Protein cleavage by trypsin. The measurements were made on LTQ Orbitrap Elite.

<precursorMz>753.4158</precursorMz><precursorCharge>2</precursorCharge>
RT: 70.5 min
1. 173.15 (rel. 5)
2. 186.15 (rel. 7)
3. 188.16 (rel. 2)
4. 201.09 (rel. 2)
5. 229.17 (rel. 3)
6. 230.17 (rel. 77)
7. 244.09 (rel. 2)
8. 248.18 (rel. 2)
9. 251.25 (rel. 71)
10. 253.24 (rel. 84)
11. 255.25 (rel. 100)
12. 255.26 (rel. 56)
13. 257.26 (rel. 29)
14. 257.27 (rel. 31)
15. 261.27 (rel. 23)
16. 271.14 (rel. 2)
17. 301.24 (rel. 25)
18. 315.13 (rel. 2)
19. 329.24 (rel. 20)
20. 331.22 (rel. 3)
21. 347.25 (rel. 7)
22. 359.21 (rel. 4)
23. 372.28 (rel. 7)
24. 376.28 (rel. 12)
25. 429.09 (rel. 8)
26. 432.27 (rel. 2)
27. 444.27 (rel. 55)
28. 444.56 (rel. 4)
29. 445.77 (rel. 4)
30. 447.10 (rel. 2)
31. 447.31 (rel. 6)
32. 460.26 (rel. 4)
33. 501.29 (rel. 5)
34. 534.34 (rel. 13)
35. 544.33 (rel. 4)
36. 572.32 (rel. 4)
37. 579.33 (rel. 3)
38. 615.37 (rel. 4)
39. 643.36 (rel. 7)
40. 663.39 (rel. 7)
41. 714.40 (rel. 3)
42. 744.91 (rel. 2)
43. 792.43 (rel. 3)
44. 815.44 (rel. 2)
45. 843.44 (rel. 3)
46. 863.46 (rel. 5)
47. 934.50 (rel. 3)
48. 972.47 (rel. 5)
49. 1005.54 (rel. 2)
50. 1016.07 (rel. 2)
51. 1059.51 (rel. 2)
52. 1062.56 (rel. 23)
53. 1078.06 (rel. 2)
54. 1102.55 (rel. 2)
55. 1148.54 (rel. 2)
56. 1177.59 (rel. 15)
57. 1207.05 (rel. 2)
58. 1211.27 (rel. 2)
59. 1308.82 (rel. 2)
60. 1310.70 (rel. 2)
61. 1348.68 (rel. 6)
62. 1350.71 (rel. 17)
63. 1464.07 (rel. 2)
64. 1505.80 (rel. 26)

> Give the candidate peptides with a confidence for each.
(tmt)-VN(deam)GAAAEESAK(tmt), high

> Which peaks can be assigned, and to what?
{"cleaved tag": 230.17, "int N(deam)GA": 244.09, "int GAAA": 271.14, "a1": 301.24, "int N(deam)GAA": 315.13, "b1": 329.24, "y1": 376.28, "b2": 444.27, "y2": 447.31, "b3": 501.29, "y3": 534.34, "a4": 544.33, "b4": 572.32, "a5": 615.37, "b5": 643.36, "y4": 663.39, "b6": 714.40, "parent-NH3(2+)": 744.91, "y5": 792.43, "a7": 815.44, "b7": 843.44, "y6": 863.46, "y7": 934.50, "b8": 972.47, "y8": 1005.54, "b9": 1059.51, "y9": 1062.56, "y10": 1177.59}

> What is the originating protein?
Proteoglycan 4-like (A0A3Q2E823), residues 26 to 36.

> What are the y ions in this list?
y1, y2, y3, y4, y5, y6, y7, y8, y9 and y10.